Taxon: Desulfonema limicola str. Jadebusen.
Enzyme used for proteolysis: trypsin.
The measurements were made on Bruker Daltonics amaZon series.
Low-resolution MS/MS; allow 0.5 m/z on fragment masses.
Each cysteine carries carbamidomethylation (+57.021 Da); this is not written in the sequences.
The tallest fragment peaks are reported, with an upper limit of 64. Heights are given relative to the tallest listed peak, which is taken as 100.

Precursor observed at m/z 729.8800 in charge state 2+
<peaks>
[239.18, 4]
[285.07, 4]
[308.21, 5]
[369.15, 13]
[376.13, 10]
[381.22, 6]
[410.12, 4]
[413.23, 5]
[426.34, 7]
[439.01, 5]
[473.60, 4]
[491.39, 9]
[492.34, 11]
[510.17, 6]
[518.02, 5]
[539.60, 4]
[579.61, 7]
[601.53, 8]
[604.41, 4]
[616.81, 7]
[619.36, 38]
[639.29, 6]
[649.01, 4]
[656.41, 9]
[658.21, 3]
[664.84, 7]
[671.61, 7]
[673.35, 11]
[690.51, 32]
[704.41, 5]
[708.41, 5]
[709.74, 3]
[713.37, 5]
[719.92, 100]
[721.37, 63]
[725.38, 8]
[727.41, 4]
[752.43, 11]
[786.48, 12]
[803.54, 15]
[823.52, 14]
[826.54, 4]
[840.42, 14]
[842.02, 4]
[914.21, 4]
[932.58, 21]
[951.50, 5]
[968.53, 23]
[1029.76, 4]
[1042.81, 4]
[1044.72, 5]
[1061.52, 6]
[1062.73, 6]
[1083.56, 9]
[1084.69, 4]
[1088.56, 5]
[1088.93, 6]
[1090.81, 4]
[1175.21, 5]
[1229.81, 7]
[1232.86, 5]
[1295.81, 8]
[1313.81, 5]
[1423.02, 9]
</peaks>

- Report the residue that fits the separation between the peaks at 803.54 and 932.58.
  The residue mass of glutamate (E) is 129.04, which matches the gap of 129.04.

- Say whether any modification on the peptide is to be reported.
  The answer is no.

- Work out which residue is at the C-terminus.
  That is lysine (K).

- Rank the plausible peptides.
  1. INGLEELAQDTQK (confident)

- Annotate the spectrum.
  376.13 y3, 381.22 b4-17, 491.39 y4, 619.36 y5, 639.29 b6-17, 656.41 b6, 673.35 y6-17 or y12^2, 690.51 y6, 752.43 b7-17, 786.48 y7-17, 803.54 y7, 823.52 b8-17, 840.42 b8, 932.58 y8, 951.50 b9-17, 968.53 b9, 1061.52 y9, 1083.56 b10, 1084.69 b10 13C, 1295.81 b12-17